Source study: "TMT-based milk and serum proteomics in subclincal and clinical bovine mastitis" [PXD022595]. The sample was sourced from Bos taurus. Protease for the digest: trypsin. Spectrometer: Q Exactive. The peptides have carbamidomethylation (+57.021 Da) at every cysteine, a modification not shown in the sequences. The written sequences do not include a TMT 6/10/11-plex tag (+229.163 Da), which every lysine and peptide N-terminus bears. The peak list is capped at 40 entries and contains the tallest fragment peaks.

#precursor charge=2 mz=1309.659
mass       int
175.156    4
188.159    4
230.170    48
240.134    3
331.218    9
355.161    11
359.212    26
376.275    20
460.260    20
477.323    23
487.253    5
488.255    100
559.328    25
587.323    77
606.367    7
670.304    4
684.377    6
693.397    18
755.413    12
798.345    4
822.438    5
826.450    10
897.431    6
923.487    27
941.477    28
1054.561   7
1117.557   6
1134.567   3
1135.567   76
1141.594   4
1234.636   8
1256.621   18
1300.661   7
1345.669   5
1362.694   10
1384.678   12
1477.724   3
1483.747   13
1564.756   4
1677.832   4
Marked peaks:
376.275 y1
477.323 y2
606.367 y3
693.397 y4
822.438 y5
923.487 y6
1135.567 y8
1234.636 y9
1362.694 y10
1477.724 y11
1564.756 y12
1677.832 y13
359.212 b1
488.255 b2
587.323 b3
684.377 b4
755.413 b5
826.450 b6
941.477 b7
1054.561 b8
1141.594 b9
1256.621 b10
1384.678 b11
1483.747 b12
1117.557 y8-H2O
1345.669 y10-NH3
331.218 a1
460.260 a2
559.328 a3
1300.661 precursor-H2O++
240.134 int(PAA)
355.161 int(PAAD)
230.170 cleaved tag
Best hit: EEVPAADLSDQVPDTESETK
How sure: 0.99
Modified residues: only the fixed ones
Bond coverage: 18 of 19
Observed mass: 2617.303 Da
Order taken from the database: P13-D14